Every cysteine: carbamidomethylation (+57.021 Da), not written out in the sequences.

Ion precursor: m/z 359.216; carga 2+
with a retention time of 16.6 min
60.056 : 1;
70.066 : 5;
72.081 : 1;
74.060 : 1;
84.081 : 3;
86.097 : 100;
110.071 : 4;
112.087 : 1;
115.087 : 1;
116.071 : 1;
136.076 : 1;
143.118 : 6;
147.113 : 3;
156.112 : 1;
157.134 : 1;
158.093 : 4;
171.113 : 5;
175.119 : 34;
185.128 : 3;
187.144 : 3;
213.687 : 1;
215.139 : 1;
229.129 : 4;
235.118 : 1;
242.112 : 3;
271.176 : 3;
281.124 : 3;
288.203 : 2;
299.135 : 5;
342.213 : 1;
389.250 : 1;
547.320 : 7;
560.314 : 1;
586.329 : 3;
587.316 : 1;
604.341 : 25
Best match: IGGTTLR (very high)
Mods: none
Explained intensity: 82%
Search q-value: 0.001
From protein: Starvation-inducible DNA-binding protein (SAMN04488557_3005, A0A1I7NR74)
Precursor neutral mass: 716.417 Da
Residues the ladder does not order: G3-T4
Identified fragments:
60.056 : 1 unassigned;
70.066 : 5 unassigned;
72.081 : 1 unassigned;
74.060 : 1 immonium T;
84.081 : 3 unassigned;
86.097 : 100 immonium L/I;
110.071 : 4 unassigned;
112.087 : 1 immonium R-NH3;
115.087 : 1 unassigned;
116.071 : 1 unassigned;
136.076 : 1 unassigned;
143.118 : 6 a(2);
147.113 : 3 unassigned;
156.112 : 1 unassigned;
157.134 : 1 unassigned;
158.093 : 4 y(1)-NH3;
171.113 : 5 b(2);
175.119 : 34 y(1);
185.128 : 3 unassigned;
187.144 : 3 internal-TL-CO;
213.687 : 1 unassigned;
215.139 : 1 internal-TL;
229.129 : 4 unassigned;
235.118 : 1 unassigned;
242.112 : 3 unassigned;
271.176 : 3 y(2)-NH3;
281.124 : 3 unassigned;
288.203 : 2 y(2);
299.135 : 5 unassigned;
342.213 : 1 unassigned;
389.250 : 1 y(3);
547.320 : 7 y(5);
560.314 : 1 unassigned;
586.329 : 3 y(6)-H2O;
587.316 : 1 y(6)-NH3;
604.341 : 25 y(6)

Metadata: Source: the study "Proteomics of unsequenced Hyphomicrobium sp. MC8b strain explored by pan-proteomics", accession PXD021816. The origin of the sample is Hyphomicrobium sp. MC8b. Sample conditions: strain: MC8b; material: cells; medium: mineral minimal medium; time: exponential phase; genome: PRJEB40967. Proteolysis was carried out with trypsin. The peptides were measured on Q Exactive HF.